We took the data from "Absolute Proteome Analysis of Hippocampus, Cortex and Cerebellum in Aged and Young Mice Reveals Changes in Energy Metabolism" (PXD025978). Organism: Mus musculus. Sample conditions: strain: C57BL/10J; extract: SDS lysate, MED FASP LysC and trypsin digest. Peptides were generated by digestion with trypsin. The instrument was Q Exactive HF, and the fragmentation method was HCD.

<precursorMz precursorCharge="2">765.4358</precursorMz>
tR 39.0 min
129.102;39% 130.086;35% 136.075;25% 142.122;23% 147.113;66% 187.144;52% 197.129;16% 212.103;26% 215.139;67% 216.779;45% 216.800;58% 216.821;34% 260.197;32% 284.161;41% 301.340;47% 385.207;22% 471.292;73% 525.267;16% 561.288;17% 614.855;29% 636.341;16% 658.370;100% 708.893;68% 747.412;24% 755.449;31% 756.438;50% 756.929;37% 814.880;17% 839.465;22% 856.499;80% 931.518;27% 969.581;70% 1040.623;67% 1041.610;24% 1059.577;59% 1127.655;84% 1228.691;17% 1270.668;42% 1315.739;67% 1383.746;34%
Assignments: y1 at 147.113; y2 at 260.197; y4 at 471.292; y6 at 755.449; y7 at 856.499; y8 at 969.581; y9 at 1040.623; y10 at 1127.655; y11 at 1228.691; y11++ at 614.855; y12 at 1315.739; y12++ at 658.370; y13++ at 708.893; b2 at 215.139; b6 at 561.288; b9 at 931.518; b10 at 1059.577; b12 at 1270.668; b13 at 1383.746; y1-H2O at 129.102; y1-NH3 at 130.086; y7-NH3 at 839.465; b2-H2O at 197.129; b3-H2O at 284.161; b4-H2O at 385.207; a2 at 187.144; precursor-H2O++ at 756.438; precursor-NH3++ at 756.929; internal PN at 212.103
Match: LTSTSAITRQPNIK (prob. 99%)
Chemical formula: C65H116N20O22
Calculated monoisotopic mass: 1528.8573 Da
Precursor error: -0.2 ppm
Backbone bonds with an ion: 12 of 13
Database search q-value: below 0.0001
From protein: Phosphofurin acidic cluster sorting protein 1 (Pacs1, Q8K212)
Position in protein: 316-329
Measured neutral mass: 1528.857 Da
Order not shown by the fragments: P11-N12